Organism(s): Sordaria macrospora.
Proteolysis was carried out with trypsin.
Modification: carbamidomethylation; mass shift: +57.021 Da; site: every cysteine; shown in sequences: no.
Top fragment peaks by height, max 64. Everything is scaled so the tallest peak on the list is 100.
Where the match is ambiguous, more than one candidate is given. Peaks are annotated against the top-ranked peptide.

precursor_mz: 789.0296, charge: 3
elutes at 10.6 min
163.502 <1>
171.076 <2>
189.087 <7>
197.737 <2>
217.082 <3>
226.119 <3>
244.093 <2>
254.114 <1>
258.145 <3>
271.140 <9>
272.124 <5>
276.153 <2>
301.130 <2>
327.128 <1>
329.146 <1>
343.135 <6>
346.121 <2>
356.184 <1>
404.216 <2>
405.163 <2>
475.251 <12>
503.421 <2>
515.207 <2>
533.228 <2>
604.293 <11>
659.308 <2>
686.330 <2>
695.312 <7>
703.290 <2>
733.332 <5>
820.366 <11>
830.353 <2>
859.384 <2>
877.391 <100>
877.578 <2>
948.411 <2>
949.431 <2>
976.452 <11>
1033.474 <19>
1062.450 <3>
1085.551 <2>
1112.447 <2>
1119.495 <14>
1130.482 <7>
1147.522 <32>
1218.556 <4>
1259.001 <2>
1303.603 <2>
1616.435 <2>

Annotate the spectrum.
y2 +EK	276.153
y3 +Q	404.216
y4 +A	475.251
y5 +E	604.293
y6 +E	733.332
y7 +S	820.366
y8 +G	877.391
y9 +V	976.452
y10 +G	1033.474
y11 +N	1147.522
y13 +GV	1303.603
b2 +ST	189.087
b4 +TD	405.163
b5 +Q	533.228
b9	948.411
b10 +N	1062.450
b11 +G	1119.495
b12 +V	1218.556
b14^2 +NG	695.312
y2-18	258.145
y8-18	859.384
y11-17	1130.482
b2-18	171.076
b3-18	272.124
b5-18	515.207
b8-17	830.353
internal TD	217.082
internal DQ	244.093
internal NGV	271.140
internal EAQ	329.146
internal SEE	346.121

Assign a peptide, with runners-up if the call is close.
1. STTDQGKETNGVNGVGSEEAQEK, probability 99%

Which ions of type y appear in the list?
y2, y3, y4, y5, y6, y7, y8, y9, y10, y11 and y13.

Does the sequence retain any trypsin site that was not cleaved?
1, on the C-terminal side of K7.

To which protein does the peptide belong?
EKC/KEOPS complex subunit BUD32 (SMACR_06510, A0A8S8ZGG4), residues 263 to 285.

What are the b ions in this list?
b2, b4, b5, b9, b10, b11, b12 and b14.